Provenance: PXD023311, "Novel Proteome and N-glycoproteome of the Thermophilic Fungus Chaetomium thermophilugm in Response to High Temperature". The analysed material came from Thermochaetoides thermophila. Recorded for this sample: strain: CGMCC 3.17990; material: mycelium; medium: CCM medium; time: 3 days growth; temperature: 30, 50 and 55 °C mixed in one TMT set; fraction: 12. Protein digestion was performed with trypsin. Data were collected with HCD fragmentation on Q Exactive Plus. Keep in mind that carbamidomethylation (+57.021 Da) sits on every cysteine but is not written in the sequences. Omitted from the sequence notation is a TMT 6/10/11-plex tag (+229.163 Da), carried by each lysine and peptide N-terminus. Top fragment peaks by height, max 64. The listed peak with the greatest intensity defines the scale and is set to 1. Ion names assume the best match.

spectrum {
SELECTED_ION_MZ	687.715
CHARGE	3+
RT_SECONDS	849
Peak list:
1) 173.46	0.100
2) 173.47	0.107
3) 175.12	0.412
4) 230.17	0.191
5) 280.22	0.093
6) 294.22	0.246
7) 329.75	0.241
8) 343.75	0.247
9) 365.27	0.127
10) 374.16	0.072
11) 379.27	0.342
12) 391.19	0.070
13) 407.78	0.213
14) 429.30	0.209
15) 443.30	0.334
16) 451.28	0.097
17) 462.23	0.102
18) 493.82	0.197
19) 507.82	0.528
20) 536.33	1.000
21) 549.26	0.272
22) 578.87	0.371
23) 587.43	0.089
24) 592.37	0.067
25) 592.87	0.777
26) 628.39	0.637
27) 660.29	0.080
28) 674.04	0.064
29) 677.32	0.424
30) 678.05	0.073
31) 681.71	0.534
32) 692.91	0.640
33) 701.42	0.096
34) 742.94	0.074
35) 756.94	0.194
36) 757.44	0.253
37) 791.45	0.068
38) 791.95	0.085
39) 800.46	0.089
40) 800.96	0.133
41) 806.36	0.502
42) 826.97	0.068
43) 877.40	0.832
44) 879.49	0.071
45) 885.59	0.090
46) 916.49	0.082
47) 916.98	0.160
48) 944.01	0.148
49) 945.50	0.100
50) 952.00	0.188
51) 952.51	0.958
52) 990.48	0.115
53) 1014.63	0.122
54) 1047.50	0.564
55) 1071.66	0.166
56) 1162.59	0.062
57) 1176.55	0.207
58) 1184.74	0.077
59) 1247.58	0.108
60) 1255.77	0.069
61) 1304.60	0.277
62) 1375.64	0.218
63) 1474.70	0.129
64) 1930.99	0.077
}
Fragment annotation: y1 at 175.12, y3 at 391.19, y4 at 462.23, y5 at 549.26, y6 at 677.32, y7 at 806.36, y8 at 877.40, y9 at 990.48, y10 at 1047.50, y11 at 1176.55, y12 at 1247.58, y13 at 1304.60, y14 at 1375.64, y15 at 1474.70, b1 at 587.43, b1++ at 294.22, b2++ at 343.75, b3++ at 379.27, b4++ at 407.78, b5 at 885.59, b5++ at 443.30, b6 at 1014.63, b6++ at 507.82, b7 at 1071.66, b7++ at 536.33, b8 at 1184.74, b8++ at 592.87, b9 at 1255.77, b9++ at 628.39, b10++ at 692.91, b11++ at 756.94, b12++ at 800.46, b14++ at 879.49, b15++ at 944.01, y3-NH3 at 374.16, y6-NH3 at 660.29, b12-H2O++ at 791.45, b13-H2O++ at 826.97, prec-H2O+++ at 681.71, cleaved tag at 230.17, b11++ isotope at 757.44, b12-H2O++ isotope at 791.95, b12++ isotope at 800.96
Peptide: KVAGAEGLAEQSASER
Est. probability: 0.99
Other contenders: -
Mods: only the fixed ones | Theoretical neutral mass: 2060.1268 Da | Share of listed intensity explained: 77% | Cleavages seen: 15 of 15 | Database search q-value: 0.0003 | Protein: Coronin (CTHT_0070970, G0SFI7) | Species: Chaetomium thermophilum | Measured neutral mass: 2060.123 Da | Order taken from the database: none